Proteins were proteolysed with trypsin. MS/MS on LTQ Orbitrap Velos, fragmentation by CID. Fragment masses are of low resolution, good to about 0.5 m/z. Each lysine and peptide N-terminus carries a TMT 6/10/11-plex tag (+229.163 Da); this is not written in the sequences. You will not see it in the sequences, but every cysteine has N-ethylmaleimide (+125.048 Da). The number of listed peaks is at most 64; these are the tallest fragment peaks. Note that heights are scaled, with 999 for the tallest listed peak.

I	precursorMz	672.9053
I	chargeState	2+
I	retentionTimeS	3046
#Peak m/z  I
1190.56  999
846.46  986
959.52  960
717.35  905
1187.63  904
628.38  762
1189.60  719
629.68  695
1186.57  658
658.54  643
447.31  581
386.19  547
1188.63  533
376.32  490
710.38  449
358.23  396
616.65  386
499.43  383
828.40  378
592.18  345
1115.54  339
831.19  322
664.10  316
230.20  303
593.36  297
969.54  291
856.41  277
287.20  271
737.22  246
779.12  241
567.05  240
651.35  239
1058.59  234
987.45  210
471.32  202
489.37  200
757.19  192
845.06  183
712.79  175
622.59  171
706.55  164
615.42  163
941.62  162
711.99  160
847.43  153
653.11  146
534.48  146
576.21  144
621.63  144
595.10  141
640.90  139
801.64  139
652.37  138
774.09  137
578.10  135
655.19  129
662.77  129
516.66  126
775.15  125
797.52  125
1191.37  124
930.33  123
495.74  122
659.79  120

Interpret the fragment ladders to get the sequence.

The precursor at m/z 672.9053, charge 2+, has a neutral mass of 1343.796 Da.

y series | from C-terminus | start H2O + H+ (19.018):
y1 376.32: +357.30 = K(+229.16)
y2 489.37: +113.05 = L/I
y3 717.35: +227.98 = C(+125.05)
y4 846.46: +129.11 = E
y5 959.52: +113.06 = L/I
y6 1058.59: +99.07 = V
From the last y ion up to MH+: 286.21 = G with the terminal +229.16

The b ions, taken from the N-terminus, build up from a proton (1.007):
b1 287.20: +286.19 = G with the terminal +229.16
b2 386.19: +98.99 = V
b3 499.43: +113.24 = L/I
b4 628.38: +128.95 = E
b5 856.41: +228.03 = C(+125.05)
b6 969.54: +113.13 = L/I
Spacing between the final b ion and MH+ minus water: 357.25 = K(+229.16)

With a calculated mass of 1343.789 Da, GVIECLK is the matched peptide. The steps do not tell L from I, so the letters chosen there are not shown by the ladders.

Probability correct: 99%
Fragment assignments: 376.32 y1+, 489.37 y2+, 717.35 y3+, 846.46 y4+, 959.52 y5+, 1058.59 y6+, 287.20 b1+, 386.19 b2+, 499.43 b3+, 628.38 b4+, 856.41 b5+, 969.54 b6+, 358.23 a2+, 471.32 a3+ or y2-H2O+, 941.62 y5-H2O+ or a6+, 664.10 prec-H2O++, 847.43 y4+ isotope